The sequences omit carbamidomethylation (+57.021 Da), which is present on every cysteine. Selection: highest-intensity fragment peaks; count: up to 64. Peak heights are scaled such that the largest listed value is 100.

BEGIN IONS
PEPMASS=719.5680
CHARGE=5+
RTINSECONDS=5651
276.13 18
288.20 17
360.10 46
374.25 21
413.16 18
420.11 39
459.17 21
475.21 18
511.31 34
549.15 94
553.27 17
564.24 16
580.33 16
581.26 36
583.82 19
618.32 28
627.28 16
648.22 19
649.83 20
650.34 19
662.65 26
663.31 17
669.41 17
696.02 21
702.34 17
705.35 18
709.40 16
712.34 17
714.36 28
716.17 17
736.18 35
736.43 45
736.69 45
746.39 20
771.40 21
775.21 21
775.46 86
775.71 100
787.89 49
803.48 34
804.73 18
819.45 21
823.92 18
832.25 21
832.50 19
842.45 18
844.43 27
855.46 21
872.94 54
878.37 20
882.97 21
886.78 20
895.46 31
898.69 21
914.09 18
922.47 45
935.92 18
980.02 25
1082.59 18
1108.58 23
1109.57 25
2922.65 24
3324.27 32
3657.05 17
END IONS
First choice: FQSAAIGALQEASEAYLVGLFEDTNLCAIHAKR (prob. 0.90)
PTMs: only the fixed ones; Calculated mass: 3592.7984 Da; Mass error: +1.4 ppm; Backbone bonds with an ion: 13 of 32; Protein: Histone H3.3 (H3-3A, P84243); Position in protein: 85-117; Precursor neutral mass: 3592.804 Da
Peak identities:
- 374.25: y3
- 511.31: y4
- 855.46: y7
- 1082.59: y9
- 649.83: y11²⁺
- 714.36: y12²⁺
- 787.89: y13²⁺
- 844.43: y14²⁺
- 872.94: y15²⁺
- 922.47: y16²⁺
- 276.13: b2
- 618.32: b6
- 746.39: b8
- 705.35: y12-H2O²⁺
- 842.45: b9-NH3
- 716.17: precursor-NH3⁵⁺

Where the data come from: Species in the dataset: Homo sapiens and Doryteuthis pealeii. Multi-protease digestion for abundance proteomics, phosphopeptide enrichment, and solvent-shift protein stability assays; LC-MS/MS on an Orbitrap Exploris 480. Digestion: trypsin. Data were collected with HCD fragmentation on Orbitrap Exploris 480.